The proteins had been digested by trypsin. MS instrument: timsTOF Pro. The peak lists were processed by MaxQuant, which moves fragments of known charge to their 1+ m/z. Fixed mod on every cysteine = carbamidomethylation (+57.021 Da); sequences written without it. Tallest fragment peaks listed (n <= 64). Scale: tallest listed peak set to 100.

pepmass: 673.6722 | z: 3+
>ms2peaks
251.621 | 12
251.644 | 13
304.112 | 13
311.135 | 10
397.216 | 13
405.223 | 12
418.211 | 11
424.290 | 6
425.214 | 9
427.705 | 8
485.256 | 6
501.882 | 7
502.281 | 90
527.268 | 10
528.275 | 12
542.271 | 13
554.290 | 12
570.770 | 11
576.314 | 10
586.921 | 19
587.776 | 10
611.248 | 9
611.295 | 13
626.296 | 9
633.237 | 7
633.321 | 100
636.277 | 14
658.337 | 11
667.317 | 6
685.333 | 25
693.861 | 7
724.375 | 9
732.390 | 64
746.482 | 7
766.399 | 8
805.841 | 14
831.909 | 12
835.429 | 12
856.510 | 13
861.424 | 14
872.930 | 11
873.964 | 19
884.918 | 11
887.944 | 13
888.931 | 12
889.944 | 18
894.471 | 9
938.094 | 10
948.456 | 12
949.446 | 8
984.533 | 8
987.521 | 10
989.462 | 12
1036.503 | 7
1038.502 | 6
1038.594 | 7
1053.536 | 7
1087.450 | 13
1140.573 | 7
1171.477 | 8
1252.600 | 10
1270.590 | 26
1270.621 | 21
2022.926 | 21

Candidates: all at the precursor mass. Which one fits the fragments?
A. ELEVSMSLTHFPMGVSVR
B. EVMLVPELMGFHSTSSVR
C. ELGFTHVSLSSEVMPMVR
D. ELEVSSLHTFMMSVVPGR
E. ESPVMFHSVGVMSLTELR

Candidate C, ELGFTHVSLSSEVMPMVR.

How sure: 99%
Marked peaks: y3 at 405.223; y4 at 502.281; y4++ at 251.644; y5 at 633.321; y6 at 732.390; y7 at 861.424; y8 at 948.456; y16++ at 888.931; b6 at 685.333; b9 at 984.533; b13++ at 693.861; y4-NH3 at 485.256; b6-H2O at 667.317; b7-H2O at 766.399; b10-H2O at 1053.536; b10-H2O++ at 527.268; b11-H2O at 1140.573; SSE internal at 304.112; THVS internal at 425.214